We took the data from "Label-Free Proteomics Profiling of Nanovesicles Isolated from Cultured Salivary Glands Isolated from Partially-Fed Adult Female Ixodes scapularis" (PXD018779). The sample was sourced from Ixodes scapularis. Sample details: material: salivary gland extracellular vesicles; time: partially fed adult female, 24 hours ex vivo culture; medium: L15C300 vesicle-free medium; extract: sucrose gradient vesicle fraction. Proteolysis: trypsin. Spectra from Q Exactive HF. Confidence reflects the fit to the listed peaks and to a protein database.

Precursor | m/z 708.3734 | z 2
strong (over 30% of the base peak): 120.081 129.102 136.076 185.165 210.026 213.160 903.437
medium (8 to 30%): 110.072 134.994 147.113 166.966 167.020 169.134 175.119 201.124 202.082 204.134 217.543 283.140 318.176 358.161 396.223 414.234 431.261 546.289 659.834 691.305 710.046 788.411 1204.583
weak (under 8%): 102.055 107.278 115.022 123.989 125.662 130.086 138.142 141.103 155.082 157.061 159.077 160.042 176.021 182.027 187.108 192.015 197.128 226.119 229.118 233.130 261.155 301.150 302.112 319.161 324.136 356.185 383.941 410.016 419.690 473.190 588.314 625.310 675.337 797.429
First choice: IVNSVDIEDLGNK
Conf.: 0.99
Modified residues: none
Elemental formula: C60H102N16O23
Error: +1.3 ppm
Share of listed intensity explained: 41%
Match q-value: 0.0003
Protein's organism: Ixodes scapularis
Observed mass: 1414.732 Da
Matched peaks: {"102.055": "E immonium", "129.102": "y1-18", "130.086": "y1-17", "147.113": "y1", "185.165": "a2", "213.160": "b2", "261.155": "y2", "301.150": "y3-17", "318.176": "y3", "358.161": "int DIE", "396.223": "b4-18", "414.234": "b4", "431.261": "y4", "473.190": "int DIED", "546.289": "y5", "675.337": "y6", "788.411": "y7", "903.437": "y8"}